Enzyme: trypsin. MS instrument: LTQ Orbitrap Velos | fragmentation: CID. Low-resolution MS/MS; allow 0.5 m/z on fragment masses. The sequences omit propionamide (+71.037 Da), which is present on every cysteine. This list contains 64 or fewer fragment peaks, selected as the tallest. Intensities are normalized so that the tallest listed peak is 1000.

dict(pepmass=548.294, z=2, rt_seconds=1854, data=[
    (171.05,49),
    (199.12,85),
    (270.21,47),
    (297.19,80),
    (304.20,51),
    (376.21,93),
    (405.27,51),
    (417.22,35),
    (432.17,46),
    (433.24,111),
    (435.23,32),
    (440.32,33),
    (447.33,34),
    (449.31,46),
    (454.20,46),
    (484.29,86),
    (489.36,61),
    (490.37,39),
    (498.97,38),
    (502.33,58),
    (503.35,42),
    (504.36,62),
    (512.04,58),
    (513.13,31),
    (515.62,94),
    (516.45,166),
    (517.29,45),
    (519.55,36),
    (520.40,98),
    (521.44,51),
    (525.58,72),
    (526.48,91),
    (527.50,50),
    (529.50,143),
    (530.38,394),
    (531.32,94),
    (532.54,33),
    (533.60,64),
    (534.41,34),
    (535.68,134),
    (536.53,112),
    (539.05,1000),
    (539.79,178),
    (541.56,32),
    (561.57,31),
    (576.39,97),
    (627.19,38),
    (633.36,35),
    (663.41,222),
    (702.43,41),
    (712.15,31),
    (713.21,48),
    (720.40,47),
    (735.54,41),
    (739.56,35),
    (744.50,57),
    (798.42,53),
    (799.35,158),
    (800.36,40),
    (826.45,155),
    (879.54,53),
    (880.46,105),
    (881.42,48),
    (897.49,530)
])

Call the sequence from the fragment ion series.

Precursor (2+) at m/z 548.294: neutral mass 1094.573 Da.

Start at 19.018 (water plus a proton) and follow the y series from the C-terminus:
y ion 376.21: +357.19 = unidentified residues
y ion 489.36: +113.15 = L/I
y ion 576.39: +87.03 = S
y ion 663.41: +87.02 = S
y ion 826.45: +163.04 = Y
y ion 897.49: +71.04 = A
What is left from the last y ion to MH+: 198.09 = a gap (could be P + T, or V + V, in either order)

In the b series, reading runs from the N-terminus and begins at a proton (1.007):
b2 199.12: +198.11 = a gap (could be P + T, or V + V, in either order)
b3 270.21: +71.09 = A
b4 433.24: +163.03 = Y
b5 520.40: +87.16 = S
b7 720.40: +200.00 = a gap (could be A + E, or L/I + S, or T + V, in either order)
Subtracting water and the last b ion from MH+: 357.17 = unidentified residues

Together the steps give {198.11}AYSSL{357.19}, with each open stretch written as its mass. I and L are not distinguished.

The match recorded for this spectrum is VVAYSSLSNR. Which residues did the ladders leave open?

VV weighs 198.137, for the gap of 198.11.
SNR weighs 357.176, for the gap of 357.19.
The whole peptide comes to 1094.572 Da, against 1094.573 measured.

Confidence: 99%
Peak annotations:
m/z 376.21: y3
m/z 489.36: y4
m/z 576.39: y5
m/z 663.41: y6
m/z 826.45: y7
m/z 897.49: y8
m/z 449.31: y8^2
m/z 199.12: b2
m/z 270.21: b3
m/z 433.24: b4
m/z 520.40: b5
m/z 720.40: b7
m/z 879.54: y8-H2O
m/z 880.46: y8-NH3
m/z 502.33: b5-H2O
m/z 702.43: b7-H2O
m/z 405.27: a4
m/z 539.05: precursor-H2O^2
m/z 881.42: y8-NH3 iso1